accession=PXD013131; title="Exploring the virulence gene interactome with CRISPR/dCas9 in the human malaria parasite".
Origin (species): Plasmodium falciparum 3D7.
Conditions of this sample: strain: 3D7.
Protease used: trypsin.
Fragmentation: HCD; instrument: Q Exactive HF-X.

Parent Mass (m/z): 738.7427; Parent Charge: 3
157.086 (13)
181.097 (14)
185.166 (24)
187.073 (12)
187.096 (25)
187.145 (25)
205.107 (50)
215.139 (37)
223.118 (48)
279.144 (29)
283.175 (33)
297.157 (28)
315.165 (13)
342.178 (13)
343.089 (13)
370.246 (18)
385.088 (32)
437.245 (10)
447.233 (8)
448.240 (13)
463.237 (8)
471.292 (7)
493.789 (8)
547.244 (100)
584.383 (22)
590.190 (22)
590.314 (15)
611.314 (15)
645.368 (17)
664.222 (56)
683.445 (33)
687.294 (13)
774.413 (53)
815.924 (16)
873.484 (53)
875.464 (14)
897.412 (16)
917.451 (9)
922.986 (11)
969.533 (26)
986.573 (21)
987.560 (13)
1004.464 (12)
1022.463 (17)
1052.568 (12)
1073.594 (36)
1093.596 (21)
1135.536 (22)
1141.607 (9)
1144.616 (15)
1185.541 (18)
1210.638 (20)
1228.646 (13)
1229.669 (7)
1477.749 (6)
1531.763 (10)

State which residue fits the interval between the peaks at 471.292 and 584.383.
The gap equals 113.091 and corresponds to leucine or isoleucine (L/I), which has a residue mass of 113.084.

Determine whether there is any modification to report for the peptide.
None.

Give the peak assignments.
y5	645.368
y6	774.413
y7	873.484
y7(2+)	437.245
y8	986.573
y8(2+)	493.789
y9	1073.594
y10	1144.616
y15	1531.763
y16(2+)	815.924
y18(2+)	922.986
b4	370.246
b5	471.292
b6	584.383
b7	683.445
b11	969.533
b13	1141.607
b14	1228.646
b12-H2O	1052.568
b14-H2O	1210.638

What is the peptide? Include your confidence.
KGAITIVGGGDTASLVEQQNKK
Confidence: confident, 99%
Not ruled out: none

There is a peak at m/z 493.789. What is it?
That's y8(2+) at m/z 493.789, in other words the last 8 residues (LVEQQNKK), charge 2+.

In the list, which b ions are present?
b4, b5, b6, b7, b11, b13 and b14.